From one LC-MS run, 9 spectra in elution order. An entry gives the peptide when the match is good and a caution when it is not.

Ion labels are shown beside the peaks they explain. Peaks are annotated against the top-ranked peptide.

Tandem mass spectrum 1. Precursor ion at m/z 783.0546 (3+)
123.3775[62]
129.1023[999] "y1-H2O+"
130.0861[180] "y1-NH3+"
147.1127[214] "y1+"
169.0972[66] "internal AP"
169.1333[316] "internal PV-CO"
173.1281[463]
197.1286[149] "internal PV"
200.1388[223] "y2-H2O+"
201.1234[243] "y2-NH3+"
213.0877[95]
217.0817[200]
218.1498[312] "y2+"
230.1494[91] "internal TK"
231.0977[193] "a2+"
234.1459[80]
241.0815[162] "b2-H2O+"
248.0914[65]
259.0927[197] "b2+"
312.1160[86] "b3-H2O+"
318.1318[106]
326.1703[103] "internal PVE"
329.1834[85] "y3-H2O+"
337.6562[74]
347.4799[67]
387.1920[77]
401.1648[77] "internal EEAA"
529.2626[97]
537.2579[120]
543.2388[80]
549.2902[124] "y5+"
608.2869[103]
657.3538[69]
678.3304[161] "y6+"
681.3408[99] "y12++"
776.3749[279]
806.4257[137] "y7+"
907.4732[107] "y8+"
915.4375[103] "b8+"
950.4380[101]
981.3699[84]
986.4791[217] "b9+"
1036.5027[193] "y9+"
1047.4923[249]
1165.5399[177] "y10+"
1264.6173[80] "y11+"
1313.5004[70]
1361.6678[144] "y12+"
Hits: {"EEAKKEEAAPVEETKETTEAK": "99%"}
Modified residues: none
Source protein: Conserved lysine-rich protein, putative (NFIA_103820, A1CW92)
Protein positions: 241-261
Residues whose order the peaks leave open: A3-A8, T17-E19

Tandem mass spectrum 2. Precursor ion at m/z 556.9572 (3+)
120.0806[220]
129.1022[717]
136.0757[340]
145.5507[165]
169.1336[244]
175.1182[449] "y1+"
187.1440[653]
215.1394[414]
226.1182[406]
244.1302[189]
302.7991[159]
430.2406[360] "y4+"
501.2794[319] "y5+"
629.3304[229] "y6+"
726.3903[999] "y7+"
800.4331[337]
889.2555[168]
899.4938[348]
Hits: {"KEDSAPTTLPQAPSAR": "90%"}
Modified residues: none
Source protein: Ubiquitin thioesterase OTU (NFIA_071640, A1D8E9)
Protein positions: 78-93
Residues whose order the peaks leave open: K1-L9, P13-A15

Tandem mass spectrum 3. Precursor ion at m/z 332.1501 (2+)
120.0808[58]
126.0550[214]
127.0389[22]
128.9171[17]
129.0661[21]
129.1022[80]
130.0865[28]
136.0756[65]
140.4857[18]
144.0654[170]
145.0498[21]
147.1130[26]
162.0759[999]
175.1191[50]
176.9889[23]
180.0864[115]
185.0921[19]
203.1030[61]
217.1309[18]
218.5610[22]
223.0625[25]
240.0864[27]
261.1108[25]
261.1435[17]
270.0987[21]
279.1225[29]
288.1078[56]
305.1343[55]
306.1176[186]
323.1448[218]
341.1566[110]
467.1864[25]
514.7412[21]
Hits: not identified

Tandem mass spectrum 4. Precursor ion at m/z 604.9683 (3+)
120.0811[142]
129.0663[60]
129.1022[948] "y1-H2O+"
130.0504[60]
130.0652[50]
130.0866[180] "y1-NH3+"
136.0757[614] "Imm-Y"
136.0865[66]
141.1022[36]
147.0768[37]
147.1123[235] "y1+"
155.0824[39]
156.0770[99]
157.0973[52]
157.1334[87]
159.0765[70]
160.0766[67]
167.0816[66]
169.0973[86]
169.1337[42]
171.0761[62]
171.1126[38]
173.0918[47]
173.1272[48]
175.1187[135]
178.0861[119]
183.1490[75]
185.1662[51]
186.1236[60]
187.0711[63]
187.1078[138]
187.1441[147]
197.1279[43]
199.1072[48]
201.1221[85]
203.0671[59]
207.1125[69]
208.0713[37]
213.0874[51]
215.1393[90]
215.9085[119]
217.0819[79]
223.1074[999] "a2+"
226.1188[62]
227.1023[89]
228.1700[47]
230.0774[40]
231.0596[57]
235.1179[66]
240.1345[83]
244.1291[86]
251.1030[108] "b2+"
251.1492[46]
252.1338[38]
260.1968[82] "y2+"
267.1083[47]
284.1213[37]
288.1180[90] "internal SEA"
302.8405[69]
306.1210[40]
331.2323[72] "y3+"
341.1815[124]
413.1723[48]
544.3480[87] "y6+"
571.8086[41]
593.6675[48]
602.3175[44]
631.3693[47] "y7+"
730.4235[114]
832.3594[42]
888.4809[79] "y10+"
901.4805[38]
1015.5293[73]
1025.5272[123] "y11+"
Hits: {"SYSEALHHDAASGGVALK": "90%"}
Modified residues: none
Source protein: BYS1 domain protein, putative (NFIA_040130, A1D0B7)
Protein positions: 53-70
Residues whose order the peaks leave open: S1-Y2, S3-H7, D9-A11, G13-V15

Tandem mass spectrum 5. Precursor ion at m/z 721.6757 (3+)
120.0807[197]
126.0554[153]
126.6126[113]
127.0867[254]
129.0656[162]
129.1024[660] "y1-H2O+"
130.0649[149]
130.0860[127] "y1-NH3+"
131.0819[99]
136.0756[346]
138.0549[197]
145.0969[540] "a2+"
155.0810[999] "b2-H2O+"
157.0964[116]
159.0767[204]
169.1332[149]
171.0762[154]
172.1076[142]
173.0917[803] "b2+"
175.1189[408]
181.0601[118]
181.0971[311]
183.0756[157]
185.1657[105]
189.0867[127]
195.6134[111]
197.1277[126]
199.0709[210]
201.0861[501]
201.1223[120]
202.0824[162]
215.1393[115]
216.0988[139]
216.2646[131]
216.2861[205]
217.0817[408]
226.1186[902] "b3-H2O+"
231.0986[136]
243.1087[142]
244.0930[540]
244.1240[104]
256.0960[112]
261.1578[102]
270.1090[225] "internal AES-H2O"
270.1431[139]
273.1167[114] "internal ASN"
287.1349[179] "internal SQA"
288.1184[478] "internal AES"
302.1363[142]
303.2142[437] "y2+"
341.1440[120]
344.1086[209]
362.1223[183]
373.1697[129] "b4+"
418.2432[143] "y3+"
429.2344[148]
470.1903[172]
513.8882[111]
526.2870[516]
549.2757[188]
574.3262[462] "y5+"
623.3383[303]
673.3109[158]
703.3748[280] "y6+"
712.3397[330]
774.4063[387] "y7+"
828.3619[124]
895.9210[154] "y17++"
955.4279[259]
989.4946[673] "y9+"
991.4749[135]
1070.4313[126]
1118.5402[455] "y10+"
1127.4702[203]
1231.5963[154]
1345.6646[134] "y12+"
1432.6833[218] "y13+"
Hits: {"ATAESEAASNLESQAEGVDRK": "99%"}
Modified residues: none
Residues whose order the peaks leave open: A1-T2, A3-E4, S5-A8, N10-L11, S13-Q14, G17-V18, R20-K21

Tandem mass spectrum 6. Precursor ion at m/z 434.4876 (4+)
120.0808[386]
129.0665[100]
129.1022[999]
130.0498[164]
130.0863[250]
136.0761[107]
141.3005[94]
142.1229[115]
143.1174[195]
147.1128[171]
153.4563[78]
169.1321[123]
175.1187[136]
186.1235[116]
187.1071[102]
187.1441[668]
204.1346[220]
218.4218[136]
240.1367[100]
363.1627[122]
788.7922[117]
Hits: unassigned

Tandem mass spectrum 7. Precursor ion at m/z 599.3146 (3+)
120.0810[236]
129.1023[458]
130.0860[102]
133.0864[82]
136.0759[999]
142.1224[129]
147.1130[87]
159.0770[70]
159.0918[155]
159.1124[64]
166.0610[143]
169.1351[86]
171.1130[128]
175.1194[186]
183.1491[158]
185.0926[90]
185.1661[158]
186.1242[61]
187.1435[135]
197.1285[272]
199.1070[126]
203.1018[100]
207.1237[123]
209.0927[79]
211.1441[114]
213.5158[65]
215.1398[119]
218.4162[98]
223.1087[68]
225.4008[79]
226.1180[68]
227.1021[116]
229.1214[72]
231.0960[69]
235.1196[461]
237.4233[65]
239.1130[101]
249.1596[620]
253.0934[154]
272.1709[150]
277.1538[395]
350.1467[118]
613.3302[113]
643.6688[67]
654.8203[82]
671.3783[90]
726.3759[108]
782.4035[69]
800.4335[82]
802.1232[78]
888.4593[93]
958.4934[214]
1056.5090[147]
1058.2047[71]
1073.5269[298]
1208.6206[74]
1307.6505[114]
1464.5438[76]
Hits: none found

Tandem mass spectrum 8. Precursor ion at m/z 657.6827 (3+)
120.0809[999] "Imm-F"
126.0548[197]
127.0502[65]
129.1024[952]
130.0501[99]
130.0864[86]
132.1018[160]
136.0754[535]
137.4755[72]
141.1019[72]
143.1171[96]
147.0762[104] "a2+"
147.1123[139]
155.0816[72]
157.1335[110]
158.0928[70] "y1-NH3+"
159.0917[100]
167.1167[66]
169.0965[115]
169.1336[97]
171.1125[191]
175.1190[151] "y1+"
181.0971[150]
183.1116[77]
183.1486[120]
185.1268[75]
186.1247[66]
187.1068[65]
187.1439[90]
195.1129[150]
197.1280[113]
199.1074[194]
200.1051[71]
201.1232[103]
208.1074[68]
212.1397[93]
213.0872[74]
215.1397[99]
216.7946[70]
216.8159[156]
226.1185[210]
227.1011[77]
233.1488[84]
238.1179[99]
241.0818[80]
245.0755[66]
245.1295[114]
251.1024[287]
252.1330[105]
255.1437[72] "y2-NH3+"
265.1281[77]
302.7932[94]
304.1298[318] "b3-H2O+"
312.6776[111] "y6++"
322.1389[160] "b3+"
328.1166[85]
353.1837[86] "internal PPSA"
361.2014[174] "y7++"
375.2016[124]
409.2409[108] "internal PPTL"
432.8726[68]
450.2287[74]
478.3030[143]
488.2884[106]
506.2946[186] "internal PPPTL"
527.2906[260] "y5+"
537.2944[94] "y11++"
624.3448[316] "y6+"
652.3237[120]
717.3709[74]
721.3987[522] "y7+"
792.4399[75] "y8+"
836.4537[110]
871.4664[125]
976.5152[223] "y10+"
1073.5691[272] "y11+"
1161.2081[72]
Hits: {"SSFAPPPTLPPSAPPPSAPR": "90%"}
Modified residues: none
Source protein: SH3 domain protein (NFIA_085720, A1DGW0)
Protein positions: 922-941
Residues whose order the peaks leave open: S1-F3, A4-L9, P11-S12, P16-P19

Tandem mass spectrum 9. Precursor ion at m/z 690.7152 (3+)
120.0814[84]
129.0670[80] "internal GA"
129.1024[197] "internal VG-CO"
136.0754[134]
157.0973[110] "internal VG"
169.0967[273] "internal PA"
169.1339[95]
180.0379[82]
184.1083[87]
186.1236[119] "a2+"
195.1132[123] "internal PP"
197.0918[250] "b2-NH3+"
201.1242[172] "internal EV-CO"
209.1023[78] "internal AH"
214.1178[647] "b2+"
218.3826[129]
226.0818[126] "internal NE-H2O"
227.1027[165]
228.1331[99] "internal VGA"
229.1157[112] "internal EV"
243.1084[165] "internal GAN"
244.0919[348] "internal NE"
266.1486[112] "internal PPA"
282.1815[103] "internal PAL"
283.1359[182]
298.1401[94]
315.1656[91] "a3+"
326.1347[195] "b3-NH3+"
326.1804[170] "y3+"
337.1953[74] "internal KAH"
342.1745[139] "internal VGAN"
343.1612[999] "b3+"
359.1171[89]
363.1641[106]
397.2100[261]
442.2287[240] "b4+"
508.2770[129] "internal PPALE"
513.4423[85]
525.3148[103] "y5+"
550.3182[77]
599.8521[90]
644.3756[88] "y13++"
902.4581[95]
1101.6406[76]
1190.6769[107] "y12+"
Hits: {"VNEVVGANPPALEAAIKAHVA": "90%"}
Modified residues: none
Residues whose order the peaks leave open: V1-N2, V5-N8, P10-I16, K17-A18, H19-A21

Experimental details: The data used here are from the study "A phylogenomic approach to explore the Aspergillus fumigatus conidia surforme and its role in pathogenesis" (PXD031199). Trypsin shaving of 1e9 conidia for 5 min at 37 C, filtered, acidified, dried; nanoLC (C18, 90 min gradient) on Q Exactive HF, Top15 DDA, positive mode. Sample details: material: conidial surface peptides (trypsin shaving); medium: potato dextrose agar. Enzymatic digestion was performed using trypsin. Spectra were acquired on Q Exactive HF.